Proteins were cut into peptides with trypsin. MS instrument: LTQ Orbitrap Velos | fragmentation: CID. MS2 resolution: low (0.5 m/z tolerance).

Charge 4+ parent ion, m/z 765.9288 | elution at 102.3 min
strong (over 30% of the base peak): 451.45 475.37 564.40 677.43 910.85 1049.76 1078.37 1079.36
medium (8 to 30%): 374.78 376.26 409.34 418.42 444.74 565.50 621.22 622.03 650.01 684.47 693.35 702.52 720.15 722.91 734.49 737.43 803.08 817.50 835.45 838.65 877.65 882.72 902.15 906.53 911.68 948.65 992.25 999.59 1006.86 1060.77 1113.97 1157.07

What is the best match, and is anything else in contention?
(+304.21)-AVSDASAGDYGSAIETLVTAISLIK(+304.21) (99%)

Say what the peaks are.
{"b1": 376.26, "b6²⁺": 418.42, "y1": 451.45, "b2": 475.37, "y2": 564.40, "y2 iso1": 565.50, "b11²⁺": 650.01, "b4 or y3": 677.43, "b12-H2O²⁺": 684.47, "b12²⁺": 693.35, "y12²⁺": 803.08, "b6-H2O": 817.50, "b6": 835.45, "y13²⁺": 838.65, "y5": 877.65, "b7": 906.53, "y15²⁺": 910.85, "y6": 948.65, "y16²⁺": 992.25, "b18²⁺": 1006.86, "y7": 1049.76, "y18²⁺": 1078.37, "y19²⁺": 1113.97, "y20²⁺": 1157.07}